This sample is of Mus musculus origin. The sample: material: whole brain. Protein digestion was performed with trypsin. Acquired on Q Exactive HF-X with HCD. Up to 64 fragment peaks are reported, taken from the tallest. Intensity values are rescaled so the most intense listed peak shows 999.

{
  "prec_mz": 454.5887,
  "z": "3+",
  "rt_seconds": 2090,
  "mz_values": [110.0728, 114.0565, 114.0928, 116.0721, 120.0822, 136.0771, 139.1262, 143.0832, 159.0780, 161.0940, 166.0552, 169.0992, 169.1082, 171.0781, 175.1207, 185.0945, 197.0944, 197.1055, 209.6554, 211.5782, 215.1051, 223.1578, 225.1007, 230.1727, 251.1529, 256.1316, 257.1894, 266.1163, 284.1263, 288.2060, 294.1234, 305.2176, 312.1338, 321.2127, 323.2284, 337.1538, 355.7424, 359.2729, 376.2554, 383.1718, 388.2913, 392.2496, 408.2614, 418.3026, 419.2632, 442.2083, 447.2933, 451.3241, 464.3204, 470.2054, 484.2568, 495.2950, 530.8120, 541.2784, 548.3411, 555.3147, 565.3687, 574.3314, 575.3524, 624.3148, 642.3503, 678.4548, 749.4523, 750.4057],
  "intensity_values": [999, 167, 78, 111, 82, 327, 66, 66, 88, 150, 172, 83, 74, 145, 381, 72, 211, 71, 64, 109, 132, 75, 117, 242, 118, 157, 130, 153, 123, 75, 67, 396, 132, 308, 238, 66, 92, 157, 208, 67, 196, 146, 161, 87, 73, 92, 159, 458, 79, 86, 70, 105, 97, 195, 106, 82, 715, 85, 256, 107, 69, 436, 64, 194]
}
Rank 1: (ac)-ATSASSHLNK(tmtpro)
Assignment confidence: 99%
Other candidates: none found
Chemical formula: C51[13C]7H97N15[15N]2O20; Calculated mass: 1360.7271 Da; Precursor error: +12.6 ppm; Observed mass: 1360.744 Da; Residues whose order the peaks leave open: none
Assignments: 110.0728 -> imm. H | 114.0565 -> b1 | 197.0944 -> b2-H2O | 215.1051 -> b2 | 284.1263 -> b3-H2O | 294.1234 -> int(SSH-H2O) | 305.2176 -> intact tag | 312.1338 -> int(SSH) | 383.1718 -> int(ASSH) | 408.2614 -> y4^2+ | 451.3241 -> y1 | 495.2950 -> y6^2+ | 530.8120 -> y7^2+ | 548.3411 -> y2-NH3 | 565.3687 -> y2 | 574.3314 -> y8^2+ | 678.4548 -> y3